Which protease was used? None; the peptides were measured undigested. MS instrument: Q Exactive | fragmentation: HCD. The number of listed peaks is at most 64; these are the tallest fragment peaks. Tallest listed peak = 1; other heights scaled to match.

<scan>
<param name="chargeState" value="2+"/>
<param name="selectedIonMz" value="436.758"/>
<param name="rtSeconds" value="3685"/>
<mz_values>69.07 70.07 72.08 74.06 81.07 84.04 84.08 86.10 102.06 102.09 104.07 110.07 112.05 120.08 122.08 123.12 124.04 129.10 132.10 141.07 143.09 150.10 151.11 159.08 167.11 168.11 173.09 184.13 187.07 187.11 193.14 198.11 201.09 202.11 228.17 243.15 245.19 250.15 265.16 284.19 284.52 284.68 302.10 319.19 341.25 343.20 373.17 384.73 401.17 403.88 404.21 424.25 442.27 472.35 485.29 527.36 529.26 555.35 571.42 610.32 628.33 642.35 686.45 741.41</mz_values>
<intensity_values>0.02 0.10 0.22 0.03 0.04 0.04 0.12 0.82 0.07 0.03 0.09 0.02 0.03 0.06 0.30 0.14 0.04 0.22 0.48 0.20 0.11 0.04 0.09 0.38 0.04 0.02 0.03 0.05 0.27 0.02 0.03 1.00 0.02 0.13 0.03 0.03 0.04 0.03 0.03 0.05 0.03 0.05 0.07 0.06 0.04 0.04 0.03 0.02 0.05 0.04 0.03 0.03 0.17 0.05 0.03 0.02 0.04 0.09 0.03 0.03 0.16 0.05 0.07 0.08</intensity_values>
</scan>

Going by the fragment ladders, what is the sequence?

The uncharged mass of the precursor at m/z 436.758 (2+) is 871.501 Da.

Series: y; read from: C-terminus; start: water plus a proton (19.018):
y1 132.10: +113.08 = L/I
y2 245.19: +113.09 = L/I
y4 472.35: +227.16 = a gap (could be K + V, in either order)
y5 571.42: +99.07 = V
y6 686.45: +115.03 = D
From the final y ion to the full peptide (MH+): 186.06 = a gap (could be A + D, or E + G, in either order)

From a start of one proton (1.007), the b ions read from the N-terminal end:
b ion 187.07: +186.06 = a gap (could be W, or A + D, or E + G, in either order)
b ion 302.10: +115.03 = D
b ion 401.17: +99.07 = V
b ion 529.26: +128.09 = K
b ion 628.33: +99.07 = V
b ion 741.41: +113.08 = L/I
From the last b ion to the whole peptide (MH+ - H2O): 113.09 = L/I

That gives <186.06>DVKVLL; these steps do not settle the rest. Any L could be I.

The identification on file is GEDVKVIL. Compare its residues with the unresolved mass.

- GE: calculated 186.064, observed 186.06
Total: 871.501 Da calculated, 871.501 Da from the precursor.

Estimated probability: 99%
Assigned peaks: 132.10 is y1, 245.19 is y2, 472.35 is y4, 571.42 is y5, 686.45 is y6, 187.07 is b2, 302.10 is b3, 401.17 is b4, 529.26 is b5, 628.33 is b6, 741.41 is b7, 610.32 is b6-H2O, 159.08 is a2, 373.17 is a4, 228.17 is internal-VK, 341.25 is internal-KVI, 343.20 is internal-DVK, 442.27 is internal-DVKV, 72.08 is imm V, 84.04 is imm E-H2O, 84.08 is imm K-NH3, 86.10 is imm L/I, 102.06 is imm E